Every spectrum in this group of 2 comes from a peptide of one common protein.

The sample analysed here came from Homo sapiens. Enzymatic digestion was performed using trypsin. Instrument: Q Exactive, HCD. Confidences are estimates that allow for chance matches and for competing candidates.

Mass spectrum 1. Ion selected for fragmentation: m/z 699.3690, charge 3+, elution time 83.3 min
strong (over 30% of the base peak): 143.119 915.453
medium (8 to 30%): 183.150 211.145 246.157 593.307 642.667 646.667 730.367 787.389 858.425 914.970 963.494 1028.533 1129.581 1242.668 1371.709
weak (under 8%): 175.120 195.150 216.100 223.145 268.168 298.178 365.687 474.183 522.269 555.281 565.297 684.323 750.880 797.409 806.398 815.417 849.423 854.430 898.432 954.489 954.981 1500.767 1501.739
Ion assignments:
y1	175.120
y2	246.157
y4	522.269
y5	593.307
y6	730.367
y6^2	365.687
y7	787.389
y8	915.453
y9	1028.533
y10	1129.581
y10^2	565.297
y11	1242.668
y12	1371.709
y13^2	750.880
y15^2	858.425
y16^2	914.970
y17^2	963.494
y17^3	642.667
b2	268.168
b7	854.430
y14-17^2	806.398
y15-18^2	849.423
y17-18^2	954.489
y17-17^2	954.981
a1	143.119
internal PL-28	183.150
internal PL	211.145
internal SQ	216.100
internal PLS	298.178
internal SQEE	474.183
internal PLSQE	555.281
internal PLSQEE	684.323
Top candidate: [+57.0215]-IPLSQEEITLQGHAFEAR 0.85

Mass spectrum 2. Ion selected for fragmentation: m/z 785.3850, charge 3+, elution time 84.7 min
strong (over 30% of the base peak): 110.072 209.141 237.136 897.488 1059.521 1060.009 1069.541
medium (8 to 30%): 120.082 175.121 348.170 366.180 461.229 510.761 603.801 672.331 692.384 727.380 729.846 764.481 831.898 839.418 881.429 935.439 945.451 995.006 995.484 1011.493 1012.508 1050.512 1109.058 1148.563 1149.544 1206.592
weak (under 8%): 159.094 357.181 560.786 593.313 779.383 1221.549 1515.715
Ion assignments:
y1	175.121
y5	727.380
y7	897.488
y8	1012.508
y9	1069.541
y10	1206.592
y10^2	603.801
y11^2	672.331
y12^2	729.846
y13	1515.715
y14^2	831.898
y15^2	881.429
y16^2	945.451
y17^2	995.006
y18^2	1059.521
y19^2	1109.058
b2	237.136
b3	366.180
b5	593.313
b6	692.384
b9	1011.493
b10	1148.563
y8-17	995.484
y18-18^2	1050.512
b3-18	348.170
a2	209.141
parent-18^3	779.383
internal EVQ	357.181
imm. H	110.072
imm. F	120.082
Top candidate: HVEVQVFGDHHGN[+0.9840]AVYLFER 0.99

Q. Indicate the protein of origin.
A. Methylcrotonoyl-CoA carboxylase subunit alpha, mitochondrial (MCCC1, Q96RQ3).

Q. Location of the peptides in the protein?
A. HVEVQVFGDHHGNAVYLFER (255-274), IPLSQEEITLQGHAFEAR (368-385).

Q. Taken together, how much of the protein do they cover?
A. Coverage: 38 of 725 residues, 5%.